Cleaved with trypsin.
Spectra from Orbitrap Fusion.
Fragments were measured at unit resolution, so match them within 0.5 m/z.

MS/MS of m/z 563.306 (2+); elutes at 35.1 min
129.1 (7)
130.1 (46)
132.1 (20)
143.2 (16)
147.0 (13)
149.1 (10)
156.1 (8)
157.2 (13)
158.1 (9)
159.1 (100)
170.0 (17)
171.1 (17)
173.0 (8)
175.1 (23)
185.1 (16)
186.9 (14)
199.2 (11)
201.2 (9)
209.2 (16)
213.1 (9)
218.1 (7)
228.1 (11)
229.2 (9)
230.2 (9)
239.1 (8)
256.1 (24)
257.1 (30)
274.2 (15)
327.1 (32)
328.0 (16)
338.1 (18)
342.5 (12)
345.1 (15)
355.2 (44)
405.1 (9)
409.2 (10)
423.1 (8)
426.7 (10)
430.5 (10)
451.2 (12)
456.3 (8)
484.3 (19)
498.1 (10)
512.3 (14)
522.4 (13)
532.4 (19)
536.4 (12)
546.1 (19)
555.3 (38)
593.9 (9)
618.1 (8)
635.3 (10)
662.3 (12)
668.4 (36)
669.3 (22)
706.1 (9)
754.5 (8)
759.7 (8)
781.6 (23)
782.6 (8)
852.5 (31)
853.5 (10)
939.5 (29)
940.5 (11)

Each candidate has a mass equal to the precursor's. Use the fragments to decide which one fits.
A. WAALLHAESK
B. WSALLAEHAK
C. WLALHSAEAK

B (WSALLAEHAK). Series b and y, matched ions: 4 for A, 12 for B and 4 for C.

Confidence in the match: almost certain
Fragment ions: y1-H2O at 129.1 | y1-NH3 at 130.1 | y1 at 147.0 | y2-NH3 at 201.2 | y2 at 218.1 | b2-H2O at 256.1 | b2 at 274.2 | b3-H2O at 327.1 | b3 at 345.1 | y3 at 355.2 | y4 at 484.3 | y5 at 555.3 | y6 at 668.4 | b7-NH3 at 754.5 | y7 at 781.6 | y7 isotope at 782.6 | y8 at 852.5 | y8 isotope at 853.5 | y9 at 939.5 | y9 isotope at 940.5